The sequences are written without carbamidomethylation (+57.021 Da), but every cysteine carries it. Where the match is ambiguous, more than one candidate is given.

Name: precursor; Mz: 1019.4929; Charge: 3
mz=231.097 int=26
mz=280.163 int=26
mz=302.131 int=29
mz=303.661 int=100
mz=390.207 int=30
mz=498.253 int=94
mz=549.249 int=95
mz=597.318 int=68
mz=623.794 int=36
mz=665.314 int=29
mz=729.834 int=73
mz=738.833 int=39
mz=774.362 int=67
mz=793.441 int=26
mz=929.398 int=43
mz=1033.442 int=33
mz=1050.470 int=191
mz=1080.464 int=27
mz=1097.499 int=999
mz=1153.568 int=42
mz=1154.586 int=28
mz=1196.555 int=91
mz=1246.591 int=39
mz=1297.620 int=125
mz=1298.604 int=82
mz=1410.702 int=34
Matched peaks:
390.207 y3 +SQR
929.398 y7
1097.499 y9 +PA
549.249 y9^2+
1196.555 y10 +V
1297.620 y11 +T
1410.702 y12 +I
1153.568 y21^2+
1050.470 b9
1246.591 b11 +PV
623.794 b11^2+
738.833 b13^2+ +TE
774.362 b14^2+ +A
1080.464 y9-NH3
1033.442 b9-NH3
665.314 b12-H2O^2+
729.834 b13-H2O^2+
231.097 internal TE
302.131 internal TAE
498.253 internal PVTEA
597.318 internal PVTEAV
Top hit: [Carbamyl]-KTAEDYLGEPVTEAVITVPAYFNDSQR
Estimated confidence: 25%
Runners-up: K[Carbamyl]TAEDYLGEPVTEAVITVPAYFNDSQR (10%)
Positional isomers that this scan does not fully resolve.

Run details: Sample from Burkholderia sp. H5.7(2011). The protease used was trypsin. Spectrometer: Q Exactive.